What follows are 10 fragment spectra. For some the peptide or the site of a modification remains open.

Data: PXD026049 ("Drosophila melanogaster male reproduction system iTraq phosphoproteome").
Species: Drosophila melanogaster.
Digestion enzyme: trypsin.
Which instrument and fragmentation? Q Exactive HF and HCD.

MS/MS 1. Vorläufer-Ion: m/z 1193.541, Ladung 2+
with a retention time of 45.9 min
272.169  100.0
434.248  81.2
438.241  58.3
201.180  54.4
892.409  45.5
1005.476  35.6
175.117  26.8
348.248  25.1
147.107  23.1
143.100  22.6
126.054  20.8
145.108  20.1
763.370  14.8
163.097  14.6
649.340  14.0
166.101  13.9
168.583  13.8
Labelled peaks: 175.117 y1 +R; 272.169 y2 +P; 434.248 b1 +(+304.21)-E; 763.370 b4 +AEE; 892.409 b5 +E; 438.241 y4-H3PO4; 649.340 y6-H3PO4
Possible sequences:
1) (+304.21)-EAEEEISSPDFTPNPS(+79.97)PR: 0.90
Bonds covered: 5 of 17
Precursor neutral mass: 2385.067 Da

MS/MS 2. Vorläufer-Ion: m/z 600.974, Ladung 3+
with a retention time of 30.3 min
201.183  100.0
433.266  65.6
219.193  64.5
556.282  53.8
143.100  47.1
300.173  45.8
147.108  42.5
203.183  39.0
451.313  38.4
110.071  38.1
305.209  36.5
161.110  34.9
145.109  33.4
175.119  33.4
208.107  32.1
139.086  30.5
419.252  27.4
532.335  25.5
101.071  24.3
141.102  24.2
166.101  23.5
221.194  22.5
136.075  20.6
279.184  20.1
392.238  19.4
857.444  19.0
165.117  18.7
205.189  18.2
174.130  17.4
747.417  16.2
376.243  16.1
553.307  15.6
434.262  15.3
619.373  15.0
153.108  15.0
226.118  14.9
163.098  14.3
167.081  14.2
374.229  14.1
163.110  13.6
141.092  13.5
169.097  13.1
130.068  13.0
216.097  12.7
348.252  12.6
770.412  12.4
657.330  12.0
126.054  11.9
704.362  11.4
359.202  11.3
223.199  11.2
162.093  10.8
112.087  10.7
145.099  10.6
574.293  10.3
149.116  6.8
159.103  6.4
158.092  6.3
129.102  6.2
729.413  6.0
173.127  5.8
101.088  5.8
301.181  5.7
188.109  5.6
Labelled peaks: 175.119 y1 +R; 574.293 y5; 433.266 b1 +(+304.21)-Q; 532.335 b2 +V; 619.373 b3 +S; 747.417 b4 +Q; 158.092 y1-NH3; 556.282 y5-H2O; 657.330 y6-H3PO4; 770.412 y7-H3PO4; 857.444 y8-H3PO4; 729.413 b4-H2O; 101.071 imm. Q; 112.087 imm. R-NH3; 305.209 cleaved tag
Possible sequences:
1) (+304.21)-QVSQVSLT(+79.97)PSQSR: 0.45
2) (+304.21)-QVSQVSLTPSQS(+79.97)R: 0.30
3) (+304.21)-QVSQVSLTPS(+79.97)QSR: 0.20
The peaks do not settle the modification site.
Precursor neutral mass: 1799.900 Da

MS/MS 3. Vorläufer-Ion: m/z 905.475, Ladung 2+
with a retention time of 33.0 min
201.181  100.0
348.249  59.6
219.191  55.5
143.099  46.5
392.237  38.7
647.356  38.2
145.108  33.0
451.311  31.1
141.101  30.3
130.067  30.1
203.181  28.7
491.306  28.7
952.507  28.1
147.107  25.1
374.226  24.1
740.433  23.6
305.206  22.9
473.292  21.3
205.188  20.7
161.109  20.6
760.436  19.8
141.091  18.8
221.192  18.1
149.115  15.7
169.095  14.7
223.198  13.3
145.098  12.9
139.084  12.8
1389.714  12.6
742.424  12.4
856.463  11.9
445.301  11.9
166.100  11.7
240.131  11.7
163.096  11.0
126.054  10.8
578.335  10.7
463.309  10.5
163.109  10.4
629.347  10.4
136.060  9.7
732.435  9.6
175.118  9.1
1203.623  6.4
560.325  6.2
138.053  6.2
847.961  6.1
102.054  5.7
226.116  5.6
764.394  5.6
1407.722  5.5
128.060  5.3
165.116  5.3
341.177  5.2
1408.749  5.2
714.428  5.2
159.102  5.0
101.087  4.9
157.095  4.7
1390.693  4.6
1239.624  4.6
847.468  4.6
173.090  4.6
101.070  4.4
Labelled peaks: 451.311 y1 +K(+304.21); 740.433 y4 +STT; 952.507 y6 +PD; 392.237 b1 +(+304.21)-S; 491.306 b2 +V; 578.335 b3 +S; 473.292 b2-H2O; 560.325 b3-H2O; 647.356 b4-H3PO4; 760.436 b5-H3PO4; 463.309 a2; 305.206 cleaved tag
Possible sequences:
1) (+304.21)-SVSS(+79.97)LPDSTTK(+304.21): 0.95
Bonds covered: 6 of 10
Precursor neutral mass: 1808.935 Da

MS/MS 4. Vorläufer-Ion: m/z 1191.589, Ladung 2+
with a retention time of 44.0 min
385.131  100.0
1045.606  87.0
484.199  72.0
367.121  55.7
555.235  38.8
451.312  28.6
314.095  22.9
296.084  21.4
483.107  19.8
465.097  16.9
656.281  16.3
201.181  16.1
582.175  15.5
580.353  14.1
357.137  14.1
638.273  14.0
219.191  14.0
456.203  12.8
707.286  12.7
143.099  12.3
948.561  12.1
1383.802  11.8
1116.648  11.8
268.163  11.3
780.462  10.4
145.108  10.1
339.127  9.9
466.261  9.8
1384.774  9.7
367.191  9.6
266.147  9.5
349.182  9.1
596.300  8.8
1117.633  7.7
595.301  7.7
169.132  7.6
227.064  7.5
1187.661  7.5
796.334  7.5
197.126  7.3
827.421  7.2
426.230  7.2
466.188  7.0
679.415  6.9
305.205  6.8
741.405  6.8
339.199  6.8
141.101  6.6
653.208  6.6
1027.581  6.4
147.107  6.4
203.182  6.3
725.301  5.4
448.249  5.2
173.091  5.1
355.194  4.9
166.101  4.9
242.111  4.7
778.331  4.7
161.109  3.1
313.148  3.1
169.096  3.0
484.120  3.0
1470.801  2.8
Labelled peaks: 451.312 y1 +K(+304.21); 580.353 y2 +E; 679.415 y3 +V; 780.462 y4 +T; 948.561 y6 +PA; 1045.606 y7 +P; 1116.648 y8 +A; 1187.661 y9 +A; 1383.802 y11 +PV; 483.107 b4; 582.175 b5 +V; 653.208 b6 +A; 1027.581 y7-H2O; 227.064 b2-H3PO4; 314.095 b3-H3PO4; 385.131 b4-H3PO4; 465.097 b4-H2O; 484.199 b5-H3PO4; 555.235 b6-H3PO4; 656.281 b7-H3PO4; 141.101 int(AP-CO); 169.096 int(AP); 169.132 int(PV-CO); 173.091 int(AT); 197.126 int(PV); 266.147 int(APP); 268.163 int(PVA); 339.199 int(PVAA); 355.194 int(ASPV); 367.191 int(PPAT); 466.261 int(PPATV); 595.301 int(PPATVE)
Possible sequences:
1) (+42.01)-S(+79.97)DSAVATSASPVAAPPATVEK(+304.21): 0.85
2) (+42.01)-SDS(+79.97)AVATSASPVAAPPATVEK(+304.21): 0.15
The peaks do not settle the modification site.
Bonds covered: 12 of 20
Precursor neutral mass: 2381.163 Da

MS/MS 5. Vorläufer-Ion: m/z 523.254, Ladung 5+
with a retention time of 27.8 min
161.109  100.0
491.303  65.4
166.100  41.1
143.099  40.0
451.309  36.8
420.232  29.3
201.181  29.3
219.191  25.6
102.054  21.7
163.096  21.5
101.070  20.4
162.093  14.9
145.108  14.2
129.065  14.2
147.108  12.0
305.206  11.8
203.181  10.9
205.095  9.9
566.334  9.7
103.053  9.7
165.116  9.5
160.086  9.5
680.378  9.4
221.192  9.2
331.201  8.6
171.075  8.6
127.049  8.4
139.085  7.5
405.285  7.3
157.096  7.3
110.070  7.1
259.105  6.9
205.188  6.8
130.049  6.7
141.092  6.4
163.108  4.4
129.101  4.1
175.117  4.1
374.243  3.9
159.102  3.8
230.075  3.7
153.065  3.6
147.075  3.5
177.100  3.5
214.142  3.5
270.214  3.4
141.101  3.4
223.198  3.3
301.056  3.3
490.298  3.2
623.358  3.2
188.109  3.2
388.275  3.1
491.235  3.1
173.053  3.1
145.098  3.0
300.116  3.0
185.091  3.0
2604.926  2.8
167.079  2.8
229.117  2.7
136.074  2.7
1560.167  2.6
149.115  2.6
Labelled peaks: 451.309 y1 +K(+304.21); 566.334 y2 +D; 623.358 y3 +G; 680.378 y4 +G; 420.232 b1 +(+304.21)-D; 102.054 imm. E; 305.206 cleaved tag
Possible sequences:
1) (+304.21)-DARPSSS(+79.97)PSASTEFGAGGDK(+304.21): 0.50
2) (+304.21)-DARPSSSPSAS(+79.97)TEFGAGGDK(+304.21): 0.10
3) (+304.21)-DARPSS(+79.97)SPSASTEFGAGGDK(+304.21): 0.10
4) (+304.21)-DARPSSSPS(+79.97)ASTEFGAGGDK(+304.21): 0.05
The peaks do not settle the modification site.
Precursor neutral mass: 2611.234 Da

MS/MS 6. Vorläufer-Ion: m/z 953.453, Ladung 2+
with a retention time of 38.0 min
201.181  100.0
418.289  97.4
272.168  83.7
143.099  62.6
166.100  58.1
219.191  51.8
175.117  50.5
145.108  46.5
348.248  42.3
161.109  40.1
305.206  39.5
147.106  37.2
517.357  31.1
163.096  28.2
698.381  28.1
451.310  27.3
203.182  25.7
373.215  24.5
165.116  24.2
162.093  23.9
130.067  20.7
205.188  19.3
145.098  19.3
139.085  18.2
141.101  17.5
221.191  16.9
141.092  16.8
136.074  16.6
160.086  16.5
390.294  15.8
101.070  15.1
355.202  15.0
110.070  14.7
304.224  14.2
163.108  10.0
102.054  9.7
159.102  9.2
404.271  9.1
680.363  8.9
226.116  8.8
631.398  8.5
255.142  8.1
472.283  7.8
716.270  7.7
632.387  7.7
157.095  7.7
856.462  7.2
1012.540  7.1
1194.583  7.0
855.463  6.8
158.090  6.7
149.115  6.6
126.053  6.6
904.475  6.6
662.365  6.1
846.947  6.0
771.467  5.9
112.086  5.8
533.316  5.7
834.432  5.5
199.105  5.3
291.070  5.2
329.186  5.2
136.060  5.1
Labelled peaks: 175.117 y1 +R; 272.168 y2 +P; 373.215 y3 +T; 472.283 y4 +V; 698.381 y6 +PE; 418.289 b1 +(+304.21)-L; 517.357 b2 +V; 631.398 b3 +N; 158.090 y1-NH3; 255.142 y2-NH3; 355.202 y3-H2O; 680.363 y6-H2O; 771.467 b5-H3PO4; 390.294 a1; 102.054 imm. E; 112.086 imm. R-NH3
Possible sequences:
1) (+304.21)-LVNS(+79.97)AATS(+79.97)PEVTPR: 0.70
2) (+304.21)-LVNSAAT(+79.97)S(+79.97)PEVTPR: 0.15
3) (+304.21)-LVNS(+79.97)AAT(+79.97)SPEVTPR: 0.15
The peaks do not settle the modification site.
Precursor neutral mass: 1904.891 Da

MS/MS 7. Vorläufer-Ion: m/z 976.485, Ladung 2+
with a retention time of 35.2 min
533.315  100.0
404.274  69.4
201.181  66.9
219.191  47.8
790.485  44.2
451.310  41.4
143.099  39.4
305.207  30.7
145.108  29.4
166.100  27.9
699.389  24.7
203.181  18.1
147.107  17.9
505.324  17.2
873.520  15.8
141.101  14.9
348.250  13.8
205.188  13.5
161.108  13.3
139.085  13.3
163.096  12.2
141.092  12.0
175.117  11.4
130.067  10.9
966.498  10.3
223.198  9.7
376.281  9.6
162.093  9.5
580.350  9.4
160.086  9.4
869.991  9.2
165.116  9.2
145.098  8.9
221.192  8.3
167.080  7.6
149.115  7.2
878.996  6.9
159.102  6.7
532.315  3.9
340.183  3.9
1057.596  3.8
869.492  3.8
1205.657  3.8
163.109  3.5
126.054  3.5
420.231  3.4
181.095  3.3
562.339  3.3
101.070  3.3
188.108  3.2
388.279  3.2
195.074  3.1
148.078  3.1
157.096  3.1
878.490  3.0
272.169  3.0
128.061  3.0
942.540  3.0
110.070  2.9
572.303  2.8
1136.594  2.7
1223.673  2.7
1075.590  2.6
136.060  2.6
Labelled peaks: 451.310 y1 +K(+304.21); 580.350 y2 +E; 790.485 y4 +PL; 404.274 b1 +(+304.21)-V; 533.315 b2 +E; 562.339 y2-H2O; 873.520 y5-H3PO4; 1057.596 y7-H3PO4; 699.389 b4-H3PO4; 376.281 a1; 505.324 a2; 340.183 int(PLE); 305.207 cleaved tag
Possible sequences:
1) (+304.21)-VEPS(+79.97)PST(+79.97)PLEK(+304.21): 0.98
Bonds covered: 5 of 10
Precursor neutral mass: 1950.955 Da

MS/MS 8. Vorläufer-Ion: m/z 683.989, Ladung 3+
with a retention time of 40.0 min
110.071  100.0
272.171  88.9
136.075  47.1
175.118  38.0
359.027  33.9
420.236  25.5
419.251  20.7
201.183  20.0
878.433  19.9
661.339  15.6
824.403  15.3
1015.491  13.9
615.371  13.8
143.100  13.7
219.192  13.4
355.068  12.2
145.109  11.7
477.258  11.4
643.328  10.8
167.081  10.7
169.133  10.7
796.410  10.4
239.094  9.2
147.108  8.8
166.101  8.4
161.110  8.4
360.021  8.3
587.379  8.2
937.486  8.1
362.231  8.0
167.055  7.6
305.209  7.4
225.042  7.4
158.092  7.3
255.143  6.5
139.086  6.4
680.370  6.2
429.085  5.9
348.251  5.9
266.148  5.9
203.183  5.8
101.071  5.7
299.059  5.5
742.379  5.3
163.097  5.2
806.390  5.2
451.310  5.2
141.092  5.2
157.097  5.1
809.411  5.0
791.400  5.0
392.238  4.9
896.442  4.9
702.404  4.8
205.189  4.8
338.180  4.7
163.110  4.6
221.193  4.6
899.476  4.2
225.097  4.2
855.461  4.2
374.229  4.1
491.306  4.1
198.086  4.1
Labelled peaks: 175.118 y1 +R; 338.180 y2 +Y; 680.370 y6; 809.411 y7 +E; 420.236 b1 +(+304.21)-D; 477.258 b2 +G; 661.339 b4 +PS; 824.403 b5 +Y; 937.486 b6 +I; 158.092 y1-NH3; 791.400 y7-H2O; 878.433 y8-H3PO4; 1015.491 y9-H3PO4; 643.328 b4-H2O; 806.390 b5-H2O; 392.238 a1; 796.410 a5; 110.071 imm. H; 136.075 imm. Y; 305.209 cleaved tag
Possible sequences:
1) (+304.21)-DGPSYIHS(+79.97)EAALSYR: 0.98
Bonds covered: 9 of 14
Precursor neutral mass: 2048.945 Da

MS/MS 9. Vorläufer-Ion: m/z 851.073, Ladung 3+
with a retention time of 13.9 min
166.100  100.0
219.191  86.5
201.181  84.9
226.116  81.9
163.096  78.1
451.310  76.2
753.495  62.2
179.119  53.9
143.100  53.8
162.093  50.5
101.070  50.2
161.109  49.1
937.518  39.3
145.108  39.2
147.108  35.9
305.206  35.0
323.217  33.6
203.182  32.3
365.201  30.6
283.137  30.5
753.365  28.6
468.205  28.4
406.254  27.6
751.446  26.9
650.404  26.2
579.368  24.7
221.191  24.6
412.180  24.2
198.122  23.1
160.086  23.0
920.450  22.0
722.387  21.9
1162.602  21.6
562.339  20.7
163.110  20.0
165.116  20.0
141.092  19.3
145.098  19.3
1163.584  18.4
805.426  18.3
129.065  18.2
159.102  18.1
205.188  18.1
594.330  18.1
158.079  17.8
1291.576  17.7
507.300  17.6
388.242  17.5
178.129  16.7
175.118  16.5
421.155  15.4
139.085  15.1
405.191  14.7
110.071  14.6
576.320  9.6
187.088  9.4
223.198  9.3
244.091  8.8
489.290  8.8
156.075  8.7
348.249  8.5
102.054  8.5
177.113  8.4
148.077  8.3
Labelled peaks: 451.310 y1 +K(+304.21); 579.368 y2 +Q; 650.404 y3 +A; 751.446 y4 +T; 937.518 y6 +GE; 406.254 b1 +(+304.21)-T; 507.300 b2 +T; 594.330 b3 +S; 722.387 b4 +Q; 562.339 y2-NH3; 489.290 b2-H2O; 576.320 b3-H2O; 805.426 b5-H3PO4; 920.450 b6-H3PO4; 1291.576 b9-H3PO4; 101.070 imm. Q; 102.054 imm. E; 305.206 cleaved tag
Possible sequences:
1) (+304.21)-TTSQT(+79.97)DNEQPQGETAQK(+304.21): 0.98
Bonds covered: 9 of 16
Precursor neutral mass: 2550.197 Da

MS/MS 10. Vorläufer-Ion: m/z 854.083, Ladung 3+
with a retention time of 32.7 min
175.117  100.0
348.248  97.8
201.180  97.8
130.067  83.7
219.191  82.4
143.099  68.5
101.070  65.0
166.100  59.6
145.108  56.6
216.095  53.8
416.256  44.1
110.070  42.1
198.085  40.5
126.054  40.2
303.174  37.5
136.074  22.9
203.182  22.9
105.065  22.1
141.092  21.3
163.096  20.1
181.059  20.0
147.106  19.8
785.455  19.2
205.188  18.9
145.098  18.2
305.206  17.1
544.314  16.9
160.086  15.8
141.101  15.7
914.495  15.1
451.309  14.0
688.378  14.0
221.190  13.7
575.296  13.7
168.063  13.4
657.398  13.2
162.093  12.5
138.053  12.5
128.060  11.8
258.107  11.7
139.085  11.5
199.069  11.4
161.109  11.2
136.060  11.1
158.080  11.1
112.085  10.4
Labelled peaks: 175.117 y1 +R; 303.174 y2 +Q; 416.256 y3 +L; 544.314 y4 +Q; 657.398 y5 +L; 785.455 y6 +Q; 914.495 y7 +E; 101.070 imm. Q; 112.085 imm. R-NH3
Possible sequences:
1) (+304.21)-SNS(+79.97)LSQSQSQSQEQLQLQR: 0.60
2) (+304.21)-S(+79.97)NSLSQSQSQSQEQLQLQR: 0.10
3) (+304.21)-SNSLS(+79.97)QSQSQSQEQLQLQR: 0.10
The peaks do not settle the modification site.
Precursor neutral mass: 2559.227 Da